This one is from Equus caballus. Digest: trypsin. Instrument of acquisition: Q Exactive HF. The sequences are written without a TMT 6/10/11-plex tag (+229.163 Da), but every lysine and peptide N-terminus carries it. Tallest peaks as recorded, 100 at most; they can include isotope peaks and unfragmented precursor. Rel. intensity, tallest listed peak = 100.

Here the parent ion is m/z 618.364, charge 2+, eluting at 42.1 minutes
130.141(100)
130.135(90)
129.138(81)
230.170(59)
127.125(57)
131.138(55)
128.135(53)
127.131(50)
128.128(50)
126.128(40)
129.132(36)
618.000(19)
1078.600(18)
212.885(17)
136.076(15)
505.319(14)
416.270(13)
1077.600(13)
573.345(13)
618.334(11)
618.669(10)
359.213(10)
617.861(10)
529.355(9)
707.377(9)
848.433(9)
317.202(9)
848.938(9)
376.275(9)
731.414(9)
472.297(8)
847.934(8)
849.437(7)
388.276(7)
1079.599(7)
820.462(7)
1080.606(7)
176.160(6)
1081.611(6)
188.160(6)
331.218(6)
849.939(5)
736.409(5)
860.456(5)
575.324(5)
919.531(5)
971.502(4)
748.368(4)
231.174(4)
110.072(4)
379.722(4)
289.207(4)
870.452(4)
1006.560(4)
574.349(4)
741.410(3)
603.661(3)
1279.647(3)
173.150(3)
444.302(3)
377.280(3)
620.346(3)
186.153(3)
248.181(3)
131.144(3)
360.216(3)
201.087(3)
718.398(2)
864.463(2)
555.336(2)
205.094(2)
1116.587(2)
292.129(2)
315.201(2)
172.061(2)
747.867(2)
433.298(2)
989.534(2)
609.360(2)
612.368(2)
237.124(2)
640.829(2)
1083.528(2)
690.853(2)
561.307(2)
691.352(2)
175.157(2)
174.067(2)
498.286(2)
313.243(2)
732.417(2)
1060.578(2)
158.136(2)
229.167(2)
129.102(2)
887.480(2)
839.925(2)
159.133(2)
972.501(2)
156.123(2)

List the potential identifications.
SVISDEK [confident, 99%]

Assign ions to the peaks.
126.128 reporter
127.125 reporter
127.131 reporter
128.128 reporter
128.135 reporter
129.132 reporter
129.138 reporter
130.135 reporter
130.141 reporter
131.138 reporter
131.144 reporter
230.170 whole tag
231.174 whole tag M+1
289.207 a1
317.202 b1
376.275 y1
377.280 y1 M+1
388.276 a2
416.270 b2
505.319 y2
529.355 b3
609.360 parent-H2O++
620.346 y3
707.377 y4
731.414 b5
732.417 b5 M+1
820.462 y5
860.456 b6
919.531 y6

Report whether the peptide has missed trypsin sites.
Zero missed sites.

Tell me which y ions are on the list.
y1, y2, y3, y4, y5 and y6.

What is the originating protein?
Synemin (SYNM, A0A9L0S1K2), residues 1543 to 1549.

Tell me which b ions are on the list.
b1, b2, b3, b5 and b6.